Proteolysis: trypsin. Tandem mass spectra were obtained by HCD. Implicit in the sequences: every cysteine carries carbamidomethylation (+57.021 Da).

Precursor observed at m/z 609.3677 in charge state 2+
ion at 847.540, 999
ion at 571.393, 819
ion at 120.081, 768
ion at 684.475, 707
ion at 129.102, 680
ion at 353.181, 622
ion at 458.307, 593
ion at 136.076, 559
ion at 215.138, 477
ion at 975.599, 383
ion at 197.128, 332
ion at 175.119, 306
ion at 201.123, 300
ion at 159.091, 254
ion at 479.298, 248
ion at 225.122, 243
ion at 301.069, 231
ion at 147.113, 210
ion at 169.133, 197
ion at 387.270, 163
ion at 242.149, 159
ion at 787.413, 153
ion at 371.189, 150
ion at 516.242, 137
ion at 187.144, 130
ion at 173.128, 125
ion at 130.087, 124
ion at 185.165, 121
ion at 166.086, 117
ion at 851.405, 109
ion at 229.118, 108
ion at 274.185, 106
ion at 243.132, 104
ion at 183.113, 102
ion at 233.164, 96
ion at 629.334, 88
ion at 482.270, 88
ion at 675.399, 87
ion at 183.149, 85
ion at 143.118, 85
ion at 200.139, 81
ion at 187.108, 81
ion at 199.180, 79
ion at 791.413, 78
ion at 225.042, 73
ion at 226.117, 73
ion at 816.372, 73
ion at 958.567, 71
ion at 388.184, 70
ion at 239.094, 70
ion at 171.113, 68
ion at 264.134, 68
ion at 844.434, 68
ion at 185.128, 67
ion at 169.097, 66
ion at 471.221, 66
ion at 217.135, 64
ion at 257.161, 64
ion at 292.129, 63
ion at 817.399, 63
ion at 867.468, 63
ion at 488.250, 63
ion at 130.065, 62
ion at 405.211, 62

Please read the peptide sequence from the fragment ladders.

Precursor neutral mass is 1216.721 Da (m/z 609.3677, charge state 2+).

Beginning at water plus a proton (19.018), read the y ions from the C-terminus:
y1 175.119: +156.101 = R
y2 274.185: +99.066 = V
y3 387.270: +113.085 = L/I
y4 458.307: +71.037 = A
y5 571.393: +113.086 = L/I
y6 684.475: +113.082 = L/I
y7 847.540: +163.065 = Y
y8 975.599: +128.059 = Q
From the end of the y ladder to the whole peptide (MH+): 242.13 = a gap (could be E + L/I, or K + N, in either order)

b series, reading in from the N-terminus, initial value a proton (1.007):
b2 243.132: +242.125 = a gap (could be E + L/I, or K + N, in either order)
b3 371.189: +128.057 = Q

Putting the steps together: [242.125 Da]QYLLALVR. This is not a full sequence. I and L are not distinguished.

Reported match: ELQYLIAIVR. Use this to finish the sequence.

- EL: calculated 242.127, observed 242.125
Total: 1216.718 Da calculated, 1216.721 Da from the precursor.

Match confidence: firm, 99%
Annotated peaks:
136.076	imm Y
175.119	y1
185.128	internal-IA
215.138	a2
225.122	b2-18
242.149	internal-LQ
243.132	b2
257.161	y2-17
264.134	internal-QY-28
274.185	y2
292.129	internal-QY
353.181	b3-18
371.189	b3
387.270	y3
405.211	internal-LQY
458.307	y4
516.242	b4-18
571.393	y5
629.334	b5-18
684.475	y6
847.540	y7
958.567	y8-17
975.599	y8